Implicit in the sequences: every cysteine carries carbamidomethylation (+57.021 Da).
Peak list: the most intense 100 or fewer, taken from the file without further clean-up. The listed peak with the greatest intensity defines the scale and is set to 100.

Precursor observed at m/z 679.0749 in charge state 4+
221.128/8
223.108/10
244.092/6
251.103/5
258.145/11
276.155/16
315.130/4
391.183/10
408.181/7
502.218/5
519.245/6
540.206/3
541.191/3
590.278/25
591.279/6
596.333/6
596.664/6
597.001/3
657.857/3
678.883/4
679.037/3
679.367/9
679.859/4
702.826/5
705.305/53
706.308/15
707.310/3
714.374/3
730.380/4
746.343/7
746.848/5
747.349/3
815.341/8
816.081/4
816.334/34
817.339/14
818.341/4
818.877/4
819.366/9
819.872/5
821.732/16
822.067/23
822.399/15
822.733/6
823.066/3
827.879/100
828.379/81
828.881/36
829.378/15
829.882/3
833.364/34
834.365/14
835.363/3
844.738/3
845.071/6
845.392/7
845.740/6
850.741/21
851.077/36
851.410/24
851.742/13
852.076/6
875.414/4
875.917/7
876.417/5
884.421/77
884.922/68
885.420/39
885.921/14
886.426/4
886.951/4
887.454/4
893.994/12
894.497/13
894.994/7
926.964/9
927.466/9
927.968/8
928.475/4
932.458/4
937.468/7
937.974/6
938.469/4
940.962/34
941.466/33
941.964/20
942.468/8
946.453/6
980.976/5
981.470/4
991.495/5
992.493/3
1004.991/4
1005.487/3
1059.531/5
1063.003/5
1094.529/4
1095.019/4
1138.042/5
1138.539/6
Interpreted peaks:
223.108	a2
244.092	int. QD
251.103	b2
258.145	y2-18
276.155	y2
315.130	int. QDA
391.183	y3
408.181	y7-18(2+)
502.218	y4-17
519.245	y4
590.278	y5
591.279	y5 M+1
705.305	y6
706.308	y6 M+1
707.310	y6 M+2
816.334	y7-17
817.339	y7-17 M+1
818.341	y7-17 M+2
818.877	b14-18(2+)
819.366	b14-17(2+)
819.872	b14-17(2+) M+1
821.732	y21(3+)
822.067	y21(3+) M+1
822.399	y21(3+) M+2
822.733	y21(3+) M+3
827.879	b14(2+)
828.379	b14(2+) M+1
828.881	b14(2+) M+2
829.378	b14(2+) M+3
833.364	y7
834.365	y7 M+1
835.363	y7 M+2
850.741	y22(3+)
851.077	y22(3+) M+1
851.410	y22(3+) M+2
851.742	y22(3+) M+3
875.414	b15-18(2+)
875.917	b15-18(2+) M+1
876.417	b15-18(2+) M+2
884.421	b15(2+)
884.922	b15(2+) M+1
885.420	b15(2+) M+2
885.921	b15(2+) M+3
886.951	y15(2+)
887.454	y15(2+) M+1
932.458	b16-17(2+)
940.962	b16(2+)
941.466	b16(2+) M+1
941.964	b16(2+) M+2
942.468	b16(2+) M+3
946.453	y8
1004.991	b17(2+)
1005.487	b17(2+) M+1
1059.531	y9
Possible identities:
#1 YSCDRSATVTRLEDLLQDAQDEK: 0.99
Modifications: only the fixed ones | Molecular formula: C111H181N33O44S | Monoisotopic mass: 2712.2661 Da | Bond coverage: 11 of 22 | Protein: Plectin (PLEC, Q15149) | Order not shown by the fragments: C3-T8, V9-D14, E22-K23

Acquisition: Organism of origin: Homo sapiens. Conditions of this sample: strain: U2OS; treatment: hydroxyurea; time: 24 h; extract: His10-SUMO-2 conjugate purification (denaturing). Proteins were cut into peptides with trypsin. The fragments were produced by HCD.